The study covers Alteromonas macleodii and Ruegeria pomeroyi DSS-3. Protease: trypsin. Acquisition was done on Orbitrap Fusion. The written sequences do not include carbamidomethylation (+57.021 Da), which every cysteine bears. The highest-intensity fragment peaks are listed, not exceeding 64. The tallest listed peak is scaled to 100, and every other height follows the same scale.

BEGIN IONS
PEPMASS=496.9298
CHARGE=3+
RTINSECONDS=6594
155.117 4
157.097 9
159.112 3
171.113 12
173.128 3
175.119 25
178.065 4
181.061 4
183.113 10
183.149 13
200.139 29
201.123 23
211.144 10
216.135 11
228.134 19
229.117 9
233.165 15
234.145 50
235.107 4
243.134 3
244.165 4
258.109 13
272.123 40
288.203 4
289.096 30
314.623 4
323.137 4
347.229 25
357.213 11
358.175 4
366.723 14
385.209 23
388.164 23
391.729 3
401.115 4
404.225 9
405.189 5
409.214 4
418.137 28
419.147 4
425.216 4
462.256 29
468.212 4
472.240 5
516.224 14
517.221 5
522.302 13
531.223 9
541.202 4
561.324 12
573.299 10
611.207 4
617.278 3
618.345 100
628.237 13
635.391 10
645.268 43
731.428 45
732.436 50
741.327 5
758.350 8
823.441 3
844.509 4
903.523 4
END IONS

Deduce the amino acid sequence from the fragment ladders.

Precursor record: m/z 496.9298 | charge 3+ | neutral mass 1487.768 Da.

y ladder from the C-terminus, baseline water + proton = 19.018:
y2 234.145: +215.127 = a gap consistent with K + S
y3 347.229: +113.084 = L/I
y4 462.256: +115.027 = D
y5 561.324: +99.068 = V
y6 618.345: +57.021 = G
y7 731.428: +113.083 = L/I
y8 844.509: +113.081 = L/I
From the final y ion to the whole peptide (MH+): 644.27 = an unresolved gap

The b ions, taken from the N-terminus, build up from a proton (1.007):
b2 228.134: +227.127 = a gap consistent with A + R, or L/I + N, or Q + V
b3 388.164: +160.030 = C(+57.02)
b4 516.224: +128.060 = Q
b5 645.268: +129.044 = E
b6 758.350: +113.082 = L/I

These steps get as far as <gap 227.127>CQELLGVDL<gap 215.127>, leaving the gaps open. Any L could be I.

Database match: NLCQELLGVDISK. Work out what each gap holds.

The gap of 227.127 is NL, calculated 227.127.
The gap of 215.127 is SK, calculated 215.127.
The whole peptide comes to 1487.765 Da, against 1487.768 measured.

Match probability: 0.99
Peaks accounted for: 157.097 [int GV], 171.113 [int LG], 173.128 [int IS-CO], 183.113 [int IS-H2O], 200.139 [a2], 201.123 [int IS], 216.135 [y2-H2O], 228.134 [b2], 229.117 [int DI], 234.145 [y2], 243.134 [int EL], 258.109 [int QE], 272.123 [int GVD], 289.096 [int CQ], 347.229 [y3], 357.213 [y7-H2O^2], 385.209 [int LGVD], 388.164 [b3], 418.137 [int CQE], 462.256 [y4], 516.224 [b4], 531.223 [int LCQE], 561.324 [y5], 618.345 [y6], 628.237 [b5-NH3], 645.268 [b5], 731.428 [y7], 741.327 [b6-NH3], 758.350 [b6], 844.509 [y8]